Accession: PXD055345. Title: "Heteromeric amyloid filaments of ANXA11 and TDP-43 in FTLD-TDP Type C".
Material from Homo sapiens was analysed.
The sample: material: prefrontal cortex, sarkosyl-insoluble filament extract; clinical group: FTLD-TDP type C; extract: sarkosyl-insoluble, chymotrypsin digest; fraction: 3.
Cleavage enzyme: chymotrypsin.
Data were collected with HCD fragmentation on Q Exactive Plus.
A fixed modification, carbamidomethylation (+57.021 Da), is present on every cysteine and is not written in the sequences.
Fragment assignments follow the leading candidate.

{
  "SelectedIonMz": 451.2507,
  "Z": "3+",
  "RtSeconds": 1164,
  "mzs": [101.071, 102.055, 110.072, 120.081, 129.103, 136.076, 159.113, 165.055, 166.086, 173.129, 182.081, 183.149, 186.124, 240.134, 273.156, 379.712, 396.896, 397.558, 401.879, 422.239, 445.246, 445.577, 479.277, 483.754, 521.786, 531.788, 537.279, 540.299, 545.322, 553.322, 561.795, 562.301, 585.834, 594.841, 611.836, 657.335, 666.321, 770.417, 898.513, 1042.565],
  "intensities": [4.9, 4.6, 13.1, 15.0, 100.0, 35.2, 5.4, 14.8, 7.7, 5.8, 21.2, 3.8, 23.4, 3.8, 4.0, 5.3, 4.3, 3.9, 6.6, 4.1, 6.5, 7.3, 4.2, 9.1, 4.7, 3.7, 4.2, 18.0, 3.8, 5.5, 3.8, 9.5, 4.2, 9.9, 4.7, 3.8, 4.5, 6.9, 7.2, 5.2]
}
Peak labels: y1 +Y (182.081), y9++ (483.754), y10++ +I (540.299), y12+++ +GK (422.239), b3 +SGK (273.156), b7++ (379.712), b11 (1042.565), b11++ (521.786), b12++ +K (585.834), y10-NH3++ (531.788), parent-H2O+++ (445.246), parent-NH3+++ (445.577), Y immonium (136.076)
Possible peptides:
* SGKITRDVGAGKY, probability 0.90
Modifications: none
Chemical formula: C58H98N18O19
Calculated monoisotopic mass: 1350.7256 Da
Precursor error: +3.5 ppm
Intensity explained: 31%
Bond coverage: 6 of 12
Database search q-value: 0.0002
Taxon: Homo sapiens
Precursor neutral mass: 1350.730 Da
Order not shown by the fragments: G2-K3, T5-D7, V8-G11